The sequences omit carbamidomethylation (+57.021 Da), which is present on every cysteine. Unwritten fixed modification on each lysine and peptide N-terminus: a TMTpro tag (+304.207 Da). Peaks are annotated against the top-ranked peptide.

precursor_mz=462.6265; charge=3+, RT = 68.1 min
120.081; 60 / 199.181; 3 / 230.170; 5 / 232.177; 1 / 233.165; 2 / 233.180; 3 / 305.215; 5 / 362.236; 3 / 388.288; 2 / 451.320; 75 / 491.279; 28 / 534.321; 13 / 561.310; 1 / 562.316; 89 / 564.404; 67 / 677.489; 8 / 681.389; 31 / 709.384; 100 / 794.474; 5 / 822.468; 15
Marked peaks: 120.081 (Imm-F), 305.215 (whole tag), 362.236 (b1), 451.320 (y1), 491.279 (b2), 534.321 (a3), 562.316 (b3), 564.404 (y2), 677.489 (y3), 681.389 (a4), 709.384 (b4), 794.474 (a5), 822.468 (b5)
Match: GEAFILK
Chance of being right: 99%
PTMs: only the fixed ones
Formula: C53[13C]14H110N10[15N]4O16
Precursor mass error: +0.1 ppm
Bond coverage: 6 of 6
Observed mass: 1384.858 Da

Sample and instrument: Sample origin: Rattus norvegicus. Recorded for this sample: material: hippocampus; time: aged (70 weeks old at start); tmt mix: ethanol gavage and water gavage rats; fraction: 9. The peptides come from proteins digested with trypsin. Acquired on Q Exactive HF.